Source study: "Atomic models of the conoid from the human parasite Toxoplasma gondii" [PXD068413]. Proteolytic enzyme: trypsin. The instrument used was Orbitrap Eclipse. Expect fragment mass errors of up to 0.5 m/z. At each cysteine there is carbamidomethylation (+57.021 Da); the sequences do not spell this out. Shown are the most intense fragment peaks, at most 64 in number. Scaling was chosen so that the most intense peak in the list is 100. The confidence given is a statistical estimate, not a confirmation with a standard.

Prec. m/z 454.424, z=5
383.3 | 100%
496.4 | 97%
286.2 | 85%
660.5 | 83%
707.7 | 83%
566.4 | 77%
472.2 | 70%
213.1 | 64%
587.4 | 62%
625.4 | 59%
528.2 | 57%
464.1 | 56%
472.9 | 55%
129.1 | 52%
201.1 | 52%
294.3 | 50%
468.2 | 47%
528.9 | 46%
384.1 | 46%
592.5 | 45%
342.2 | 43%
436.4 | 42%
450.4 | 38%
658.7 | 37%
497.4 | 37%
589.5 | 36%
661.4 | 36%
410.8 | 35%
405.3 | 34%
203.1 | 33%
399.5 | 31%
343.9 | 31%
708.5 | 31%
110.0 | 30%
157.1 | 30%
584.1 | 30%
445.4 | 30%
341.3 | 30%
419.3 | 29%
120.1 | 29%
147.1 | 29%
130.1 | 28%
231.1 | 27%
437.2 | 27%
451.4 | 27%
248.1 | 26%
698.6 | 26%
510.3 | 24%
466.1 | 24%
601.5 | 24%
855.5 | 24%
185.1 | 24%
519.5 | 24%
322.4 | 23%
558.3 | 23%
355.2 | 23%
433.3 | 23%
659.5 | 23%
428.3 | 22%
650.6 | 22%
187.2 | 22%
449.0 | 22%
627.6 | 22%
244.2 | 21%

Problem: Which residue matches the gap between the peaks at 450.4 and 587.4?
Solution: The distance between the peaks is 137.0, which fits the residue mass of histidine (H), 137.1.

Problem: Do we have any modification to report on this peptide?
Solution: None to report.

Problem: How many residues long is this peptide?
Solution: Residue count: 18.

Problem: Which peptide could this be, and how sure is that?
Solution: REPLETEPDEQEEVHFRK (99%)

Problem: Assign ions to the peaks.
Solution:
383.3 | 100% [b3]
496.4 | 97% [b4]
286.2 | 85% [b2]
660.5 | 83% [?]
707.7 | 83% [y11^2+]
566.4 | 77% [?]
472.2 | 70% [?]
213.1 | 64% [?]
587.4 | 62% [y4]
625.4 | 59% [b5]
528.2 | 57% [?]
464.1 | 56% [?]
472.9 | 55% [?]
129.1 | 52% [a1 or y1-18]
201.1 | 52% [?]
294.3 | 50% [?]
468.2 | 47% [?]
528.9 | 46% [?]
384.1 | 46% [?]
592.5 | 45% [?]
342.2 | 43% [?]
436.4 | 42% [?]
450.4 | 38% [y3]
658.7 | 37% [?]
497.4 | 37% [b4 isotope]
589.5 | 36% [?]
661.4 | 36% [?]
410.8 | 35% [?]
405.3 | 34% [?]
203.1 | 33% [?]
399.5 | 31% [?]
343.9 | 31% [?]
708.5 | 31% [?]
110.0 | 30% [imm H]
157.1 | 30% [?]
584.1 | 30% [?]
445.4 | 30% [?]
341.3 | 30% [?]
419.3 | 29% [?]
120.1 | 29% [imm F]
147.1 | 29% [y1]
130.1 | 28% [?]
231.1 | 27% [?]
437.2 | 27% [?]
451.4 | 27% [?]
248.1 | 26% [?]
698.6 | 26% [?]
510.3 | 24% [?]
466.1 | 24% [?]
601.5 | 24% [y9^2+]
855.5 | 24% [b7]
185.1 | 24% [?]
519.5 | 24% [?]
322.4 | 23% [?]
558.3 | 23% [?]
355.2 | 23% [?]
433.3 | 23% [?]
659.5 | 23% [?]
428.3 | 22% [b7^2+]
650.6 | 22% [?]
187.2 | 22% [?]
449.0 | 22% [?]
627.6 | 22% [?]
244.2 | 21% [?]

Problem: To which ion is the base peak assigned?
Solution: The signal at m/z 383.3 is annotated b3: the first 3 residues (REP), charge 1+.